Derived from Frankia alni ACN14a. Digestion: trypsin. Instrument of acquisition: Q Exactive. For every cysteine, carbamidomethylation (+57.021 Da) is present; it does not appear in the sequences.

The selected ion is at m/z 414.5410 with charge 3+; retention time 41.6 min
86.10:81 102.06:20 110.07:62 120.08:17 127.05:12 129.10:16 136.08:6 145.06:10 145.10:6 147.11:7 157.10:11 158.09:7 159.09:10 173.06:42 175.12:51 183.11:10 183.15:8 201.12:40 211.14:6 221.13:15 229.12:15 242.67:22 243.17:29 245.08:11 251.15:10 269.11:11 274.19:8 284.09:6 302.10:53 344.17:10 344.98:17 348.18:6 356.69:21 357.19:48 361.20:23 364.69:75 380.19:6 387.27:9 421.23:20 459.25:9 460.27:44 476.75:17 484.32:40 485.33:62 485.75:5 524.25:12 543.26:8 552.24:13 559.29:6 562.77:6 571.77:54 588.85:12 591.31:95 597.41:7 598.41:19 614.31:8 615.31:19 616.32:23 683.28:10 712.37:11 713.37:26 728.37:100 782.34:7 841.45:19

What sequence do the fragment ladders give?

For the precursor at m/z 414.5410 in charge state 3+, the neutral mass is 1240.601 Da.

Starting from water plus a proton (19.018), the y series reads from the C-terminus:
y1 175.12: +156.10 = R
y2 361.20: +186.08 = W
y3 460.27: +99.07 = V
y4 591.31: +131.04 = M
y5 728.37: +137.06 = H
y6 841.45: +113.08 = L/I
Delta (MH+ - last y): 400.16 = an unread stretch

Here is the b series, read from the N-terminus and starting from a proton (1.007):
b? 157.10: +156.09 = a gap that may be R, or G + V (this step gives no order)
b? 782.34: +625.24 = an unread stretch
End of the b ladder to MH+ - H2O: 441.26 = an unread stretch

The complement of y 841.45 lies 244.07 from b 157.10: a gap that may be D + E (this step gives no order)

So far the sequence reads [156.09 Da][244.07 Da]LHMVWR, with masses in place of the unread parts. L = Leu or Ile.

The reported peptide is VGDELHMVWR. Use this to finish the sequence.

156.09 Da is VG, whose residues add up to 156.090.
244.07 Da is DE, whose residues add up to 244.070.
Total: 1240.602 Da calculated, 1240.601 Da from the precursor.

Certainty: 0.99
Fragment assignments: 728.37 y5 | 591.31 y4 | 86.10 imm L/I | 364.69 y5 2+ | 110.07 imm H | 571.77 y9 2+ | 302.10 GDE internal | 175.12 y1 | 460.27 y3 | 173.06 GD internal | 361.20 y2 | 102.06 imm E | 421.23 y6 2+ | 841.45 y6 | 476.75 y7-H2O 2+ | 129.10 a2 | 269.11 HM internal | 157.10 b2 | 245.08 DE internal | 159.09 imm W | 145.06 GD-CO internal | 251.15 LH internal | 344.17 y2-NH3 | 543.26 y8 2+ | 158.09 y1-NH3 | 782.34 b7 | 562.77 y9-H2O 2+ | 380.19 ELH internal | 284.09 GDE-H2O internal | 485.75 y7 2+